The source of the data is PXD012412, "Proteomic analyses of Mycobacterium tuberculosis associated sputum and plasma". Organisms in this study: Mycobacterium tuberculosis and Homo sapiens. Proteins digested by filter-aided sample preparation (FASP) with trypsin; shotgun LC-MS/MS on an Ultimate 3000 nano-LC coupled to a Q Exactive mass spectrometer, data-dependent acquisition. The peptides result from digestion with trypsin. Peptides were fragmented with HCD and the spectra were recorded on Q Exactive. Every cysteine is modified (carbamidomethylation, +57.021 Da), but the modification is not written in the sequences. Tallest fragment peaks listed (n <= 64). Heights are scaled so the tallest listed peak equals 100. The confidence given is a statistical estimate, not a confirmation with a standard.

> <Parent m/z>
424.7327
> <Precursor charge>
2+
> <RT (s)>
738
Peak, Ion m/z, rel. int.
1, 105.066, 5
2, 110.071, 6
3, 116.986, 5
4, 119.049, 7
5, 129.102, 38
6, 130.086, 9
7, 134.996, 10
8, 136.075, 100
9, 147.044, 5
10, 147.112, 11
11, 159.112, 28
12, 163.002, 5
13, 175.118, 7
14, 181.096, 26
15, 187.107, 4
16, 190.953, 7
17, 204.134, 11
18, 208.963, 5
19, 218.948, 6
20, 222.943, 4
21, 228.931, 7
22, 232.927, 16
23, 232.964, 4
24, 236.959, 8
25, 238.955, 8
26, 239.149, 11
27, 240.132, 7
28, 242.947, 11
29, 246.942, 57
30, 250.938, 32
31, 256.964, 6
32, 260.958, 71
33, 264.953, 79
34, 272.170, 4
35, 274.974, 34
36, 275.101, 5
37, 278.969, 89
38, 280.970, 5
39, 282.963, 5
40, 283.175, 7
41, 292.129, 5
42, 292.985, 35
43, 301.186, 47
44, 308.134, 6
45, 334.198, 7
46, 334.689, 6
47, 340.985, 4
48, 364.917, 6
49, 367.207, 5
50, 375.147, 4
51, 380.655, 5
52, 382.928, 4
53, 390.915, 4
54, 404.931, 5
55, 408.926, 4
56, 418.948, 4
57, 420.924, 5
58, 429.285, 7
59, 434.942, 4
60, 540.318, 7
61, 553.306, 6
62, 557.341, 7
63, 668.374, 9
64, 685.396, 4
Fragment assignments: 147.112 -> y1, 204.134 -> y2, 301.186 -> y3, 429.285 -> y4, 557.341 -> y5, 685.396 -> y6, 292.129 -> b2, 129.102 -> y1-H2O, 130.086 -> y1-NH3, 187.107 -> y2-NH3, 283.175 -> y3-H2O, 540.318 -> y5-NH3, 668.374 -> y6-NH3, 334.689 -> y6-NH3²⁺, 275.101 -> b2-NH3, 136.075 -> imm(Y)
First choice: YQQKPGK (firm, 99%)
Modifications: none | Error: -5.1 ppm | Bond coverage: 6 of 6 | Observed mass: 847.451 Da | Residues the ladder does not order: none